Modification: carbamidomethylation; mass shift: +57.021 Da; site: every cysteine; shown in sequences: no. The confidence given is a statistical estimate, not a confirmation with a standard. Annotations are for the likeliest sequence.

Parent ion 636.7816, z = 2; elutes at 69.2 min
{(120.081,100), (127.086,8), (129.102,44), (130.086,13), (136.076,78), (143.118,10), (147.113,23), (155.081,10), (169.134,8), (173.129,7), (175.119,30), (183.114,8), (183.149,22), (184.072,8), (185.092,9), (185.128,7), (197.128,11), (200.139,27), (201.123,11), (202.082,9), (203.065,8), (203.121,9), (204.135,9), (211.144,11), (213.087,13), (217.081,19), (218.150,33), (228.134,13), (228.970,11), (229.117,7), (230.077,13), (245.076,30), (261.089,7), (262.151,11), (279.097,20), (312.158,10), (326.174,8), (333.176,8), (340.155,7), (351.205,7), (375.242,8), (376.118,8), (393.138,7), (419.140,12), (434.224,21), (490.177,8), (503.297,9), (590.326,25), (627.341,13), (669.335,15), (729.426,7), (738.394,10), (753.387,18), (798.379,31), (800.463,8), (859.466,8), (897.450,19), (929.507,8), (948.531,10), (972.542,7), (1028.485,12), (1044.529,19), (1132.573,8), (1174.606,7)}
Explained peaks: y1 = 175.119, y5 = 669.335, y6 = 798.379, y7 = 897.450, y8 = 1028.485, b2 = 245.076, b3 = 376.118, a2 = 217.081, imm F = 120.081
Ranked matches:
  DEMVEFFAER (very strong, 98%)
Monoisotopic mass: 1271.5492 Da; Explained intensity: 27%; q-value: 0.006; Measured neutral mass: 1271.549 Da

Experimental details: Sample details: organism: Metallosphaera javensis; material: whole cells; treatment: none (host monoculture). Proteolysis was carried out with trypsin. For these measurements the instrument was Orbitrap Exploris 480 and fragmentation was done by HCD.